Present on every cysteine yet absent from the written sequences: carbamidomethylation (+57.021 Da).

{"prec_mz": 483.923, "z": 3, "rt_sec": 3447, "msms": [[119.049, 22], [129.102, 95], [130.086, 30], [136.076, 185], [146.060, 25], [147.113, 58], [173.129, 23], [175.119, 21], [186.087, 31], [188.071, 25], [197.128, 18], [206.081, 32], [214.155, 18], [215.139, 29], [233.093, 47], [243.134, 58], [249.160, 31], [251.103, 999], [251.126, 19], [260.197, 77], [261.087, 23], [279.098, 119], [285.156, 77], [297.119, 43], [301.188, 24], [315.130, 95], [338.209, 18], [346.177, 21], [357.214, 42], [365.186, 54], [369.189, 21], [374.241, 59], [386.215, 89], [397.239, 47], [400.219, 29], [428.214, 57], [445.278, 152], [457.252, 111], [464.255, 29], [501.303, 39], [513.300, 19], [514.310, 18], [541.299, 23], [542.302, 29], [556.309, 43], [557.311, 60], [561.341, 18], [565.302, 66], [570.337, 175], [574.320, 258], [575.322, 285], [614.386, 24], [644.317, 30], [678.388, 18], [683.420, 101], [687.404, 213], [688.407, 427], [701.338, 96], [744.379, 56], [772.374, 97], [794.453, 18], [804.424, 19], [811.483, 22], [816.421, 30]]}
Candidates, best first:
* RPFAGDGALTVAM[+15.9949]K 90%
Mods: oxidation on M13
Molecular formula: C63H104N18O19S
Theoretical neutral mass: 1448.7446 Da
Matched intensity: 14%
Bonds covered: 7 of 13
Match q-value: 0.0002
Protein match: Serine/threonine-protein kinase PknA (pknA, P9WI83)
Residues: 215-228
Organism: Mycobacterium tuberculosis
Measured neutral mass: 1448.747 Da
Order not shown by the fragments: R1-D6, A12-M13
Ions assigned:
- y1-H2O, 129.102
- y1-NH3, 130.086
- y1, 147.113
- y3-CH4SO, 301.188
- y3, 365.186
- y4, 464.255
- y5-CH4SO, 501.303
- y5, 565.302
- y6-CH4SO, 614.386
- b6, 644.317
- y6, 678.388
- b7, 701.338
- a8, 744.379
- b8, 772.374
Looks chimeric with: GVQILAPGGR (2+), giving y1 175.119, b3 285.156, y4 386.215, y5 457.252, y6 570.337, y7 683.420, y8 811.483

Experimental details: The sample derives from Mycobacterium tuberculosis H37Rv. Digestion protease: trypsin. Instrument: Orbitrap Eclipse.